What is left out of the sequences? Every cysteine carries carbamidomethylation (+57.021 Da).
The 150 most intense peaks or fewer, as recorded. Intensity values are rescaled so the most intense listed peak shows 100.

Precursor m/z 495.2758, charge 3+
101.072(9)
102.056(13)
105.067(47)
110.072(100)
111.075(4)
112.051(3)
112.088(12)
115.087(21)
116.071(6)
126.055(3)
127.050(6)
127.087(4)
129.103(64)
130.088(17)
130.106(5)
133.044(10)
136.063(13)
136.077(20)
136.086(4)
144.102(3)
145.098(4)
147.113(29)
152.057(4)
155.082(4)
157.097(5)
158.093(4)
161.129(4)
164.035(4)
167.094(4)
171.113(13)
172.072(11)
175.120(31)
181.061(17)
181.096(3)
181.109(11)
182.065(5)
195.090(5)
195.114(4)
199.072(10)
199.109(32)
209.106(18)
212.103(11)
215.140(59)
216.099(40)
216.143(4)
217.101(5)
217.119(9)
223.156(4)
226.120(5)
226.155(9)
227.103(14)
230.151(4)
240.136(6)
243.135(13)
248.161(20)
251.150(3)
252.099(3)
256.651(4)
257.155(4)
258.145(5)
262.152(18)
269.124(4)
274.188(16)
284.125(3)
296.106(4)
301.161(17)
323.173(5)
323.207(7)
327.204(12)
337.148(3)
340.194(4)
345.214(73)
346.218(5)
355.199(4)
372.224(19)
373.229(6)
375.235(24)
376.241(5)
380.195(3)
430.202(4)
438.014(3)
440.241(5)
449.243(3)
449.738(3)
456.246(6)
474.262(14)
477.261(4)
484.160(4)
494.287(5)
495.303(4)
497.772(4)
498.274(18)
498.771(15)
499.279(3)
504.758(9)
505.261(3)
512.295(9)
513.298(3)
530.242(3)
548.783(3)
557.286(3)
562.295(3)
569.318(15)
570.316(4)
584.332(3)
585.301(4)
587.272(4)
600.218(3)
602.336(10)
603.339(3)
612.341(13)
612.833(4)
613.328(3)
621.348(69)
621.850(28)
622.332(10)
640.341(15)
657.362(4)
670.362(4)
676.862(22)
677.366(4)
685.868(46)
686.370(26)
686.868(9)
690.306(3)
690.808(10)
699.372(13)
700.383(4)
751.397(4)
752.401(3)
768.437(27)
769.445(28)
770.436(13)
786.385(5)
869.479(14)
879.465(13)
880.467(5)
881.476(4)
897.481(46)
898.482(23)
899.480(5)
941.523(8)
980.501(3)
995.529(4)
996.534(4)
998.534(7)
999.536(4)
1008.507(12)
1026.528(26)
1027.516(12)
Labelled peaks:
* 345.214 = y_3+
* 621.348 = y_11++
* 129.103 = y_1-H2O+
* 215.140 = a_2+
* 685.868 = y_12++
* 147.113 = y_1+
* 621.850 = y_11++ M+1
* 686.370 = y_12++ M+1
* 676.862 = y_12-H2O++
* 248.161 = y_2+
* 130.088 = y_1-NH3+
* 301.161 = int SGR
* 569.318 = y_10-NH3++
* 640.341 = b_6+
* 474.262 = y_4+
* 243.135 = b_2+
* 102.056 = immonium E
* 612.341 = y_11-H2O++
* 327.204 = y_3-H2O+
* 112.088 = immonium R-NH3
* 622.332 = b_6-H2O+
* 686.868 = y_12++ M+2
* 456.246 = y_4-H2O+
* 116.071 = y_2-NH3++
* 130.106 = y_1-H2O+ M+1
* 346.218 = y_3+ M+1
* 230.151 = y_2-H2O+
* 355.199 = int KEP
* 216.143 = a_2+ M+1
* 677.366 = y_12-H2O++ M+1
* 430.202 = int ESGR
* 612.833 = y_11-NH3++
Sequence: IESGRPIEKEPTK - 0.99
PTMs: none; Calculated mass: 1482.8042 Da; Mass error: +0.9 ppm; Share of listed intensity explained: 36%; Backbone bonds with an ion: 7 of 12; Residues the ladder does not order: S3-P6, I7-K9

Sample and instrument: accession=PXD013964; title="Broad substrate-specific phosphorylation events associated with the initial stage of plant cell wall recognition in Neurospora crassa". Sample origin: Neurospora crassa. Conditions of this sample: strain: FGSC 2489; genotype: wild type; medium: Vogel's salts, pre-grown on 2% sucrose; treatment: cellobiose; dose: 0.5%; time: 2 minute. Digestion was done with trypsin. Instrument = Q Exactive.